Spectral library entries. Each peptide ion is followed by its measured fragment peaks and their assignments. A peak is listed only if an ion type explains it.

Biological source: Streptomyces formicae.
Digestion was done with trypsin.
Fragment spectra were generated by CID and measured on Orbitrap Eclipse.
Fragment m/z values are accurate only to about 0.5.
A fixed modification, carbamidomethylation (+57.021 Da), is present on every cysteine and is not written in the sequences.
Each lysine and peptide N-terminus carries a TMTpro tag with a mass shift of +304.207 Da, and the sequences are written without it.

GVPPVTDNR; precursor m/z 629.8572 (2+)
272.05	11	y2-17
289.20	58	y2
362.18	10	b1
433.26	11	a2
461.30	69	b2
620.81	41	parent-18^2
798.42	66	y7
970.58	100	b7
Assignment confidence: 0.99

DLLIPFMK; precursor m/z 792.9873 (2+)
420.22	12	b1
451.32	9	y1
533.28	6	b2
582.52	8	y2
646.44	35	b3
647.50	3	b3 13C
729.46	3	y3
759.51	93	b4
760.44	13	b4 13C
826.47	100	y4
827.41	11	y4 13C
939.57	18	y5
1003.54	4	b6
1052.61	8	y6
1134.55	4	b7
1165.75	16	y7
Assignment confidence: 0.99

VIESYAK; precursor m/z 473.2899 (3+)
136.07	5	Y immonium
343.21	10	y3^2
386.59	9	y4^2
439.73	100	b5-18^2
448.74	34	b5^2
451.32	73	y1
452.36	11	y1 13C
484.33	37	b6^2
517.30	3	b2
522.31	69	y2
646.46	10	b3
715.36	19	b4-18
716.38	5	b4-18 13C
733.39	20	b4
772.49	2	y4
896.50	3	b5
Assignment confidence: 0.99